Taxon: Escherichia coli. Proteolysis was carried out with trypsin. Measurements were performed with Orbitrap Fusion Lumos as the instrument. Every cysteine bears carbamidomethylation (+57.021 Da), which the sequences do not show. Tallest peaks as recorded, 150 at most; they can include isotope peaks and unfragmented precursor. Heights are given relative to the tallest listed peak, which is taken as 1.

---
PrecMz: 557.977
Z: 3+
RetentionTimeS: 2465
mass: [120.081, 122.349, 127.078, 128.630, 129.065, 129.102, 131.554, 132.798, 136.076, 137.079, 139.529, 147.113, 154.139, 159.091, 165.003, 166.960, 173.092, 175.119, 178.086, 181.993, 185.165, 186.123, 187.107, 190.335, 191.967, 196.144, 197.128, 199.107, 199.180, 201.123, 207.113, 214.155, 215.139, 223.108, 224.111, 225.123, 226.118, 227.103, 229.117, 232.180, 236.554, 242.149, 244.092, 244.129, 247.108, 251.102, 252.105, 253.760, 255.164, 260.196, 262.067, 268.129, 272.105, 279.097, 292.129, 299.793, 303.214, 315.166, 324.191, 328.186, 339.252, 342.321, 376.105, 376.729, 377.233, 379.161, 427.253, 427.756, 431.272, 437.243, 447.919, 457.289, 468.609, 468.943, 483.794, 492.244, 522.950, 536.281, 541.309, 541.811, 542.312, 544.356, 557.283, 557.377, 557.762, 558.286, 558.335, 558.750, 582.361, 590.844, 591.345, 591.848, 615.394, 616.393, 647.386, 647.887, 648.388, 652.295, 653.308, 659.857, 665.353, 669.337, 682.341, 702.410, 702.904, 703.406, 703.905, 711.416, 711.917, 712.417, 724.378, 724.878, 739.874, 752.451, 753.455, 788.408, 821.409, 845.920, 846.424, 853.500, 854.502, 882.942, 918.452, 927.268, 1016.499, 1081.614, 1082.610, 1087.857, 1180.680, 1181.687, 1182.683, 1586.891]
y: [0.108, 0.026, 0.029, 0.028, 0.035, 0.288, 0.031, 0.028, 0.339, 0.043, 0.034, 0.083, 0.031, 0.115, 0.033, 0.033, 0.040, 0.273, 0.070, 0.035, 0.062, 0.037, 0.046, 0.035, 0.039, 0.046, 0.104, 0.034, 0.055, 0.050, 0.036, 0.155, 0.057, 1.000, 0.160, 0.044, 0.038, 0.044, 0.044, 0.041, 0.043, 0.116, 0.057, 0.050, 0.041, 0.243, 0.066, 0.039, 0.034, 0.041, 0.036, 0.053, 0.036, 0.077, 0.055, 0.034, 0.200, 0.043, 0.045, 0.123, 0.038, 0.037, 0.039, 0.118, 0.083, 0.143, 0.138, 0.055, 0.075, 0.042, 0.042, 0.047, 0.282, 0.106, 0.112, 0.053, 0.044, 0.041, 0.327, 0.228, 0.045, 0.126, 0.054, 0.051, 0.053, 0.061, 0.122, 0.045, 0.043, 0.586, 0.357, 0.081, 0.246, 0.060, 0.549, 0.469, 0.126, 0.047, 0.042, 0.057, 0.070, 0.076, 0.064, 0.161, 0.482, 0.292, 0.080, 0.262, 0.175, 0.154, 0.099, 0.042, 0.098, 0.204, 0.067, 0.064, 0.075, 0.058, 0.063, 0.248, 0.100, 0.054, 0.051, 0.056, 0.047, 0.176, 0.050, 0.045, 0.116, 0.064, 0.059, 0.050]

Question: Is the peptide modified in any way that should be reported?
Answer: No, nothing to report.

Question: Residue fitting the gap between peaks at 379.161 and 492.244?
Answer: The residue matching the gap of 113.083 is leucine or isoleucine (L/I), residue mass 113.084.

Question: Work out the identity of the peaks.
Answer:
175.119 y1+ +R
303.214 y2+ +K
431.272 y3+ +Q
544.356 y4+ +I
615.394 y5+ +A
752.451 y6+ +H
376.729 y6++
853.500 y7+ +T
427.253 y7++
483.794 y8++ +I
1081.614 y9+ +D
541.309 y9++
1180.680 y10+ +V
590.844 y10++
647.386 y11++ +I
711.416 y12++ +Q
251.102 b2+ +SY
379.161 b3+ +Q
492.244 b4+ +I
702.410 y12-H2O++
702.904 y12-NH3++
223.108 a2+
197.128 internal IT-H2O
201.123 internal DI-CO
214.155 internal QI-CO
215.139 internal IT
229.117 internal DI
242.149 internal QI
292.129 internal YQ
328.186 internal IVD
136.076 immonium Y
137.079 immonium Y isotope
224.111 a2+ isotope
252.105 b2+ isotope
377.233 y6++ isotope
427.756 y7++ isotope
541.811 y9++ isotope
542.312 y9++ 2nd isotope
591.345 y10++ isotope
591.848 y10++ 2nd isotope
616.393 y5+ isotope
647.887 y11++ isotope
648.388 y11++ 2nd isotope
703.406 y12-NH3++ isotope
703.905 y12-NH3++ 2nd isotope
711.917 y12++ isotope
712.417 y12++ 2nd isotope
753.455 y6+ isotope
854.502 y7+ isotope
1082.610 y9+ isotope
1181.687 y10+ isotope
1182.683 y10+ 2nd isotope

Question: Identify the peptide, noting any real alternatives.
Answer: {"SYQIVDITHAIQKR": "high"}

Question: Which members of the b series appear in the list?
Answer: b2, b3 and b4.